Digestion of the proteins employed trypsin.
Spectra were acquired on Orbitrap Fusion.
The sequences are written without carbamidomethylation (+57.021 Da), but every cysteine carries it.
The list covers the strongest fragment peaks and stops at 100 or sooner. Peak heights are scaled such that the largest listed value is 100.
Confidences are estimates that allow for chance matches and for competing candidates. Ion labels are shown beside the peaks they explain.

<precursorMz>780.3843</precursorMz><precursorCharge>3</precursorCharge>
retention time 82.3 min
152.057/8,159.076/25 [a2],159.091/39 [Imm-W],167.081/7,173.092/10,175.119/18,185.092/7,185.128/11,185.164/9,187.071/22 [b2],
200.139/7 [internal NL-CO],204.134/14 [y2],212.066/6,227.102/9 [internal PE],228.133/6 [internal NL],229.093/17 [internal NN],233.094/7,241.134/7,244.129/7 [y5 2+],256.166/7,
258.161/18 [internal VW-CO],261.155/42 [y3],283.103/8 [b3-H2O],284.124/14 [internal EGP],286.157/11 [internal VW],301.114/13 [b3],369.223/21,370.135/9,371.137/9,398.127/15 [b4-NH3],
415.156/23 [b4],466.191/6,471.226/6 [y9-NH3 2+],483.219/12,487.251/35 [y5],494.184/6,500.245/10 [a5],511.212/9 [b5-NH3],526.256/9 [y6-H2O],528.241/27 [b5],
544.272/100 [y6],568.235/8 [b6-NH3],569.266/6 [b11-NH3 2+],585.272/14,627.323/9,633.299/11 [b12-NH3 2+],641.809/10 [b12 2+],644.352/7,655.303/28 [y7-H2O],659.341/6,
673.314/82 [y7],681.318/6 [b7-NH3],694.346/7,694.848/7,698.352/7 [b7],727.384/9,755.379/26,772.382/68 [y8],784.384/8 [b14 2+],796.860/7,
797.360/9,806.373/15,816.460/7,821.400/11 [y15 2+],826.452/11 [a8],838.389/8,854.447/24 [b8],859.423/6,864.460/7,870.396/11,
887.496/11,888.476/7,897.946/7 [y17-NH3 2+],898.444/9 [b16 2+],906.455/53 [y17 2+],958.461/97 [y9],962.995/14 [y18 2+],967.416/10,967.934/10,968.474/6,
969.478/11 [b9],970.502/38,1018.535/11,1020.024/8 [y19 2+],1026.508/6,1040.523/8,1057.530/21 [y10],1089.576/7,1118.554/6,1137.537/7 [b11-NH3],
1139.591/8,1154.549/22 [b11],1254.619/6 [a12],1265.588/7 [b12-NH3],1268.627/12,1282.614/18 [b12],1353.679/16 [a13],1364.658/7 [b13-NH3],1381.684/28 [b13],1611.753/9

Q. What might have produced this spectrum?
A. DANNLGIRDGQQVWVEGPEGGK (99%)

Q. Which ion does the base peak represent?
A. The ion at m/z 544.272 is y6, corresponding to the last 6 residues (GPEGGK), charge 1+.